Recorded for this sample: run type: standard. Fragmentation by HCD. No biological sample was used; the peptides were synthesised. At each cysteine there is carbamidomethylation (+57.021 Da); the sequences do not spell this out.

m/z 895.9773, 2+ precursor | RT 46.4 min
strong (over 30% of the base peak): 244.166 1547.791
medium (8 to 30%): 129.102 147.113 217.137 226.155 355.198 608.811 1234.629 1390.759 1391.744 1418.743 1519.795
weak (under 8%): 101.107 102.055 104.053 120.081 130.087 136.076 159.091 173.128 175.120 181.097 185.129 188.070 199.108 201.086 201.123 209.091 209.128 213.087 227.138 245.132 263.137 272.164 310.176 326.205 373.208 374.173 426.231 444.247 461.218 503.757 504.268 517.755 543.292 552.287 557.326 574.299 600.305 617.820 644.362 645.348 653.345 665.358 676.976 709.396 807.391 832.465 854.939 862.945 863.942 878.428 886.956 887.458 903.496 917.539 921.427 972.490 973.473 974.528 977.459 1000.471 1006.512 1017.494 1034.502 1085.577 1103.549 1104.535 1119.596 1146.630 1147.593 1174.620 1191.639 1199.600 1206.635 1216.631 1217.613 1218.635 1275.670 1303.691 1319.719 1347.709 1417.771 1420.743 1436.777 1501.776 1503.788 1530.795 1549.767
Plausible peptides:
1. MLENYRNLLSLAEPK | high, 99%
Modifications: none
Theoretical neutral mass: 1789.9397 Da
Mass error: +0.2 ppm
Bond coverage: 11 of 14
Order not shown by the fragments: M1-L2, N4-R6
Interpreted peaks: 101.11 is K immonium, 102.06 is E immonium, 104.05 is M immonium, 129.10 is y1-H2O, 130.09 is y1-NH3, 136.08 is Y immonium, 147.11 is y1, 173.13 is LS-CO internal, 185.13 is LA internal, 201.09 is AE internal, 201.12 is LS internal, 217.14 is a2, 226.16 is y2-H2O, 227.14 is y2-NH3, 244.17 is y2, 245.13 is b2, 355.20 is y3-H2O, 373.21 is y3, 374.17 is b3, 426.23 is y4-H2O, 444.25 is y4, 461.22 is b7(2+), 517.76 is b8(2+), 557.33 is y5, 574.30 is b9(2+), 608.81 is b10-H2O(2+), 617.82 is b10(2+), 644.36 is y6, 665.36 is b11-H2O(2+), 709.40 is y12(2+), 807.39 is b6, 887.46 is prec-NH3(2+), 921.43 is b7, 1006.51 is a8, 1017.49 is b8-NH3, 1034.50 is b8, 1119.60 is a9, 1147.59 is b9, 1206.64 is a10, 1216.63 is b10-H2O, 1217.61 is b10-NH3, 1234.63 is b10, 1319.72 is a11, 1347.71 is b11, 1390.76 is a12, 1417.77 is y12, 1418.74 is b12, 1519.80 is a13, 1547.79 is b13